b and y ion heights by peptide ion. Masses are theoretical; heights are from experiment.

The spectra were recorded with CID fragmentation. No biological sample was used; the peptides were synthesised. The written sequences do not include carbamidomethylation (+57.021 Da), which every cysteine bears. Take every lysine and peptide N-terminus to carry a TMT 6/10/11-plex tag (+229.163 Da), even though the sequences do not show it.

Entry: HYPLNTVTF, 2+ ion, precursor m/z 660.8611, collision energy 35
{267.134, 24} [y2]|{366.202, 2} [y3]|{367.229, 9} [b1]|{370.718, 4} [b4(2+)]|{427.740, 20} [b5(2+)]|{467.250, 4} [y4]|{478.264, 91} [b6(2+)]|{527.798, 59} [b7(2+)]|{530.292, 43} [b2]|{578.322, 100} [b8(2+)]|
{581.293, 2} [y5]|{627.345, 4} [b3]|{694.377, 4} [y6]|{740.429, 13} [b4]|{791.430, 17} [y7]|{854.472, 13} [b5]|{954.493, 4} [y8]|{955.520, 13} [b6]|{1054.588, 50} [b7]

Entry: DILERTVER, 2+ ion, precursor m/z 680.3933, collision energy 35
{330.693, 2} [y5(2+)]|{345.197, 20} [b1]|{403.230, 1} [y3]|{428.758, 1} [b5(2+)]|{458.281, 5} [b2]|{479.282, 1} [b6(2+)]|{504.278, 9} [y4]|{508.298, 100} [y8(2+)]|{528.816, 3} [b7(2+)]|{571.365, 8} [b3]|
{593.337, 38} [b8(2+)]|{660.379, 17} [y5]|{700.408, 20} [b4]|{789.421, 2} [y6]|{856.509, 3} [b5]|{902.505, 2} [y7]|{957.557, 2} [b6]|{1015.589, 12} [y8]|{1056.625, 2} [b7]|{1185.668, 33} [b8]

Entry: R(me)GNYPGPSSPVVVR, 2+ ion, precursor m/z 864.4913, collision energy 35
{274.187, 1} [y2]|{373.256, 2} [y3]|{400.287, 6} [b1]|{457.308, 7} [b2]|{472.324, 4} [y4]|{536.790, 2} [b8(2+)]|{569.377, 11} [y5]|{571.351, 26} [b3]|{579.319, 1} [y11(2+)]|{580.307, 15} [b9(2+)]|
{628.833, 3} [b10(2+)]|{636.341, 1} [y12(2+)]|{656.409, 9} [y6]|{664.852, 23} [y13(2+)]|{678.367, 68} [b11(2+)]|{727.901, 100} [b12(2+)]|{734.415, 20} [b4]|{743.441, 5} [y7]|{777.435, 51} [b13(2+)]|{831.467, 61} [b5]|
{840.494, 35} [y8]|{888.489, 9} [b6]|{897.515, 7} [y9]|{985.542, 1} [b7]|{994.568, 58} [y10]|{1072.574, 4} [b8]|{1157.631, 23} [y11]|{1159.606, 16} [b9]|{1256.658, 3} [b10]|{1271.674, 13} [y12]|
{1328.696, 53} [y13]|{1355.727, 9} [b11]|{1454.795, 13} [b12]|{1553.864, 36} [b13]

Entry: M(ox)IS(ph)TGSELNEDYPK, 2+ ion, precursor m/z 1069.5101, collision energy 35
{376.276, 50} [y1]|{377.206, 11} [b1]|{473.328, 58} [y2]|{490.290, 9} [b2]|{554.298, 2} [y7(2+)]|{618.819, 13} [y8(2+)]|{636.392, 100} [y3]|{657.288, 5} [b3]|{662.335, 4} [y9(2+)]|{690.846, 6} [y10(2+)]|
{741.370, 6} [y11(2+)]|{751.419, 15} [y4]|{758.336, 5} [b4]|{815.357, 12} [b5]|{824.869, 7} [y12(2+)]|{880.461, 57} [y5]|{881.411, 72} [y13(2+)]|{902.389, 9} [b6]|{994.504, 47} [y6]|{1031.432, 37} [b7]|
{1107.588, 20} [y7]|{1144.516, 13} [b8]|{1236.631, 12} [y8]|{1258.559, 7} [b9]|{1323.663, 10} [y9]|{1380.684, 14} [y10]|{1387.601, 11} [b10]|{1481.732, 22} [y11]|{1502.628, 48} [b11]|{1648.730, 7} [y12]|
{1665.692, 16} [b12]|{1761.815, 8} [y13]|{1762.744, 3} [b13]

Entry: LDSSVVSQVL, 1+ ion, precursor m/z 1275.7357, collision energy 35
{458.281, 53} [b2]|{545.329, 15} [y5]|{632.345, 42} [b4]|{731.414, 66} [b5]|{818.462, 2} [y8]|{830.482, 100} [b6]|{917.514, 39} [b7]|{933.489, 2} [y9]|{1045.573, 68} [b8]|{1144.641, 63} [b9]

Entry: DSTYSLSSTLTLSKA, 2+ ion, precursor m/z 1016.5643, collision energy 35
{345.197, 18} [b1]|{432.229, 15} [b2]|{447.313, 15} [y2]|{533.277, 21} [b3]|{534.345, 38} [y3]|{568.840, 2} [y9(2+)]|{647.429, 20} [y4]|{668.898, 5} [y11(2+)]|{696.340, 29} [b4]|{748.477, 39} [y5]|
{750.430, 5} [y12(2+)]|{783.372, 46} [b5]|{800.953, 9} [y13(2+)]|{844.469, 5} [y14(2+)]|{861.561, 32} [y6]|{896.456, 45} [b6]|{962.608, 77} [y7]|{972.041, 100} [b14(2+)]|{983.488, 60} [b7]|{1049.640, 37} [y8]|
{1070.520, 13} [b8]|{1136.672, 79} [y9]|{1171.568, 17} [b9]|{1249.756, 27} [y10]|{1284.652, 18} [b10]|{1336.788, 44} [y11]|{1385.700, 17} [b11]|{1498.784, 9} [b12]|{1499.852, 23} [y12]|{1585.816, 9} [b13]|
{1600.900, 11} [y13]|{1687.932, 20} [y14]

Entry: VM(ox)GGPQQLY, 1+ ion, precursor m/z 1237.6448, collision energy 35
{423.224, 1} [y3]|{476.274, 6} [b2]|{533.295, 5} [b3]|{551.282, 2} [y4]|{590.317, 8} [b4]|{648.335, 4} [y5]|{705.357, 2} [y6]|{762.378, 2} [y7]|{815.428, 15} [b6]|{909.413, 12} [y8]|
{943.487, 51} [b7]|{1056.571, 100} [b8]

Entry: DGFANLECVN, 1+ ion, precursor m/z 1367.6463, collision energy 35
{402.219, 1} [b2]|{521.202, 7} [y4]|{549.287, 12} [b3]|{620.324, 15} [b4]|{734.367, 40} [b5]|{819.367, 13} [y7]|{847.451, 40} [b6]|{976.494, 75} [b7]|{1023.456, 8} [y9]|{1136.524, 85} [b8]|
{1235.593, 100} [b9]

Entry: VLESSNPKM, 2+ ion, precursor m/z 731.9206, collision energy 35
{329.239, 47} [b1]|{359.710, 3} [y4(2+)]|{442.323, 27} [b2]|{507.316, 7} [y2]|{567.805, 3} [y8(2+)]|{571.365, 57} [b3]|{604.369, 77} [y3]|{657.395, 100} [b8(2+)]|{658.397, 33} [b4]|{718.412, 20} [y4]|
{745.429, 13} [b5]|{805.444, 20} [y5]|{859.472, 50} [b6]|{892.476, 67} [y6]|{956.525, 3} [b7]|{1021.519, 43} [y7]|{1134.603, 77} [y8]

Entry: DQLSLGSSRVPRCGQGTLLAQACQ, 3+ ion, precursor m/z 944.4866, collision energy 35
{307.107, 9} [y2]|{345.197, 30} [b1]|{378.144, 4} [y3]|{473.256, 19} [b2]|{506.203, 2} [y4]|{577.240, 6} [y5]|{586.340, 17} [b3]|{587.325, 57} [b9(2+)]|{636.859, 11} [b10(2+)]|{673.372, 19} [b4]|
{685.385, 4} [b11(2+)]|{690.324, 4} [y6]|{731.848, 4} [y13(2+)]|{763.436, 15} [b12(2+)]|{780.375, 2} [y14(2+)]|{786.456, 17} [b5]|{803.408, 7} [y7]|{829.909, 9} [y15(2+)]|{843.477, 22} [b6]|{871.962, 33} [b14(2+)]|
{904.456, 13} [y8]|{907.959, 30} [y16(2+)]|{930.509, 54} [b7]|{935.991, 4} [b15(2+)]|{951.475, 6} [y17(2+)]|{961.477, 4} [y9]|{964.502, 6} [b16(2+)]|{994.991, 6} [y18(2+)]|{1015.026, 13} [b17(2+)]|{1017.541, 7} [b8]|
{1023.502, 20} [y19(2+)]|{1071.568, 13} [b18(2+)]|{1080.044, 15} [y20(2+)]|{1089.536, 4} [y10]|{1123.560, 46} [y21(2+)]|{1128.110, 31} [b19(2+)]|{1146.557, 11} [y11]|{1163.629, 22} [b20(2+)]|{1173.642, 4} [b9]|{1180.102, 43} [y22(2+)]|
{1227.658, 54} [b21(2+)]|{1244.131, 100} [y23(2+)]|{1263.176, 41} [b22(2+)]|{1272.711, 7} [b10]|{1306.588, 6} [y12]|{1343.192, 9} [b23(2+)]|{1559.742, 15} [y14]|{1658.810, 6} [y15]